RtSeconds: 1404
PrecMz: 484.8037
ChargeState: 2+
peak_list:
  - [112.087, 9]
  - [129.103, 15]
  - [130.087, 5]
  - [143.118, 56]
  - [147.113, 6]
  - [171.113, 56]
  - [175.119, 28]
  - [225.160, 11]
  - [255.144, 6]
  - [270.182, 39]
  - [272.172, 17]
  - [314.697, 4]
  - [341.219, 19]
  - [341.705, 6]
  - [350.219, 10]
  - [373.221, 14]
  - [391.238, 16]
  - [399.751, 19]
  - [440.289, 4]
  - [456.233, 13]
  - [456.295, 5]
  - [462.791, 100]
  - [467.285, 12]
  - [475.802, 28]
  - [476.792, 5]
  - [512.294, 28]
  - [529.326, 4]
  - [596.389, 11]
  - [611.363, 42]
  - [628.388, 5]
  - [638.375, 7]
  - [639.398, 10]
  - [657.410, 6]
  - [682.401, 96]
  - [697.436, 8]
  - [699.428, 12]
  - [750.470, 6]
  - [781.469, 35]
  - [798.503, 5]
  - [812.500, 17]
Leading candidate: GLVAVRTPR
Conf.: 99%
Chemical formula: C42H77N15O11
Calculated mass: 967.5927 Da
Mass error: +0.2 ppm
Share of listed intensity explained: 73%
Backbone bonds with an ion: 8 of 8
Order not fixed by the main ion series: none
Fragment assignments: 175.119 y1, 272.172 y2, 373.221 y3, 529.326 y4, 628.388 y5, 314.697 y5++, 699.428 y6, 350.219 y6++, 798.503 y7, 399.751 y7++, 456.295 y8++, 171.113 b2, 270.182 b3, 341.219 b4, 440.289 b5, 596.389 b6, 697.436 b7, 255.144 y2-NH3, 512.294 y4-NH3, 611.363 y5-NH3, 682.401 y6-NH3, 341.705 y6-NH3++, 781.469 y7-NH3, 391.238 y7-NH3++, 143.118 a2, 475.802 p-H2O++, 112.087 R-NH3 immonium

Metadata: Sample details: run type: standard. Fragmentation was carried out by HCD. Material: synthetic peptides.